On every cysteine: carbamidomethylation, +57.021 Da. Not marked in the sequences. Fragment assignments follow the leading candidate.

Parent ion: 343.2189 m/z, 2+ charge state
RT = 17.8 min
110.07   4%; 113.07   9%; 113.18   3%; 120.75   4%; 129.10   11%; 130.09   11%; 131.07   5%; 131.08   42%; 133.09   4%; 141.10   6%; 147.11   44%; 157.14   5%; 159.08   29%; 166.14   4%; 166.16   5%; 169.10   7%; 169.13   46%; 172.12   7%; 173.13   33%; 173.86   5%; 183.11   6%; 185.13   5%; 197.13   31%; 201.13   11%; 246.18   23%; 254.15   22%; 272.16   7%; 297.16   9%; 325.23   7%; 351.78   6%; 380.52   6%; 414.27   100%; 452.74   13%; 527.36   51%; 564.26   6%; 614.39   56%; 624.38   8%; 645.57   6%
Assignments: 147.11: y1 | 246.18: y2 | 414.27: y4 | 527.36: y5 | 614.39: y6 | 159.08: b2 | 272.16: b3 | 129.10: y1-H2O | 130.09: y1-NH3 | 325.23: y3-H2O | 254.15: b3-H2O | 131.08: a2 | 141.10: int. AP-CO | 157.14: int. LA-CO | 169.10: int. AP | 169.13: int. PV-CO | 173.13: int. SL-CO | 183.11: int. SL-H2O | 185.13: int. LA | 197.13: int. PV | 201.13: int. SL
Proposed sequence: ASLAPVK (confidence 98%)
Elemental formula: C31H56N8O9 | Calculated mass: 684.4170 Da | Mass error: +9.1 ppm | Bonds covered: 5 of 6 | Protein: LisH domain-containing protein ARMC9 (ARMC9, Q7Z3E5) | Organism: Homo sapiens | Precursor neutral mass: 684.423 Da

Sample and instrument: This one is from Homo sapiens. Proteins were digested with trypsin. Fragmentation was carried out by HCD.